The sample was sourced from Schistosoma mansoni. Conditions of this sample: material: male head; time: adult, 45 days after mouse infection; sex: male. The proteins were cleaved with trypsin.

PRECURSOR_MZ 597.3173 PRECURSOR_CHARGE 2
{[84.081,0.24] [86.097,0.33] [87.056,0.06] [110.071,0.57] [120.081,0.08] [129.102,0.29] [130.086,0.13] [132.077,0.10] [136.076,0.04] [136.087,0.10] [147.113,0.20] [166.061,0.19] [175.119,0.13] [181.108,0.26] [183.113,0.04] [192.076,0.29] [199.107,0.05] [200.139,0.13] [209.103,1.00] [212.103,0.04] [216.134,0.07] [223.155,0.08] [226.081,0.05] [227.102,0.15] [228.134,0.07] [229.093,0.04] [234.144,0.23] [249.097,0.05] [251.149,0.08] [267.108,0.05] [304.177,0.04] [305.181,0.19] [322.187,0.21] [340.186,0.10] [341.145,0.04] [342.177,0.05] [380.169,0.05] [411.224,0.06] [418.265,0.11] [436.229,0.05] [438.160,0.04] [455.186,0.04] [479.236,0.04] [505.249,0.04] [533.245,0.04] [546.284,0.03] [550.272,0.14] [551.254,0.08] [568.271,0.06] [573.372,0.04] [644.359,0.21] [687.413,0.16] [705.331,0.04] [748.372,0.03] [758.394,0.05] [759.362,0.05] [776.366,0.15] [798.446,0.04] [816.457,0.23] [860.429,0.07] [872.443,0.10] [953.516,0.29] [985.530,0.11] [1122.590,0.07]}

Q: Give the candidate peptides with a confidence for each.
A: AHLNNPEIASK
Probability correct: 0.99

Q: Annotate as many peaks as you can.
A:
m/z 209.103: b2
m/z 110.071: immonium H
m/z 86.097: immonium L/I
m/z 129.102: y1-H2O
m/z 181.108: a2
m/z 84.081: immonium K-NH3
m/z 234.144: y2
m/z 644.359: y6
m/z 322.187: b3
m/z 147.113: y1
m/z 305.181: y3
m/z 227.102: PE internal
m/z 776.366: b7
m/z 550.272: b5
m/z 130.086: y1-NH3
m/z 200.139: LN-CO internal
m/z 985.530: y9
m/z 418.265: y4
m/z 340.186: PEI internal
m/z 872.443: y8
m/z 251.149: HL internal
m/z 223.155: HL-CO internal
m/z 228.134: LN internal
m/z 216.134: y2-H2O
m/z 1122.590: y10
m/z 87.056: immonium N
m/z 411.224: PEIA internal
m/z 199.107: PE-CO internal
m/z 342.177: LNN internal
m/z 436.229: b4
m/z 229.093: NN internal
m/z 212.103: NP internal
m/z 455.186: NNPE internal
m/z 479.236: HLNN internal
m/z 304.177: b3-H2O
m/z 341.145: NPE internal
m/z 533.245: b5-NH3
m/z 748.372: a7
Apparently also in the isolation window: NQHENTALLR/2 at m/z 598.31, with y1 175.119, b3 380.169, y5 573.372, y6 687.413, y7 816.457, y8 953.516